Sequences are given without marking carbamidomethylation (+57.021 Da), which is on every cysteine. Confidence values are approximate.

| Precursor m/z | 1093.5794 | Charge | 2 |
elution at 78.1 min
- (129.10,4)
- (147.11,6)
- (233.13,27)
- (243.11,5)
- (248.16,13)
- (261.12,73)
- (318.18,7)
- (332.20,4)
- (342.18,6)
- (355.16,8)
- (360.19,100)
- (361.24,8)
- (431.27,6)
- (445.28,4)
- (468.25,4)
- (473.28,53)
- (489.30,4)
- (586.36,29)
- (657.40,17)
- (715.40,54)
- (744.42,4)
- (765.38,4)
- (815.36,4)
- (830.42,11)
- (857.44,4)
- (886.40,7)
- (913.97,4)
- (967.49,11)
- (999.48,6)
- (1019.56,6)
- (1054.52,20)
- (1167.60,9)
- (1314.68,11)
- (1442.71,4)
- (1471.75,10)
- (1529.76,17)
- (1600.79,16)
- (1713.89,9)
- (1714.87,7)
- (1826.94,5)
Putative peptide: [Acetyl]-AFVILASQFLSHDPEQLTK (confidence 90%)
Chemical formula: C101H156N24O30
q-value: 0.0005
From protein: Acyl-coenzyme A synthetase ACSM2B, mitochondrial (ACSM2B, Q68CK6)
Location: 507-525
Protein's organism: Homo sapiens
Measured neutral mass: 2185.144 Da
Stretches of unproven order: A1-F2, P14-E15
Identified fragments: 129.10: y1-H2O; 147.11: y1; 233.13: a2; 243.11: b2-H2O; 248.16: y2; 261.12: b2; 332.20: a3; 342.18: b3-H2O; 355.16: int(PEQ); 360.19: b3; 361.24: y3; 445.28: a4; 468.25: int(PEQL); 473.28: b4; 489.30: y4; 586.36: b5; 657.40: b6; 715.40: y6; 744.42: b7; 765.38: y13(2+); 830.42: y7; 857.44: y15(2+); 913.97: y16(2+); 967.49: y8; 1019.56: b9; 1054.52: y9; 1167.60: y10; 1314.68: y11; 1442.71: y12; 1471.75: b13; 1529.76: y13; 1600.79: y14; 1713.89: y15

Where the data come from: Taxon: Homo sapiens. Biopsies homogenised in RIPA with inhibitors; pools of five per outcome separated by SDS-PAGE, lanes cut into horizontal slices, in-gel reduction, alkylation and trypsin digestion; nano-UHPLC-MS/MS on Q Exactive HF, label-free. Sample conditions: run type: fraction series; material: kidney cortex biopsy, pooled; fraction: gel slice 12. Protease for the digest: trypsin. The data come from Q Exactive HF.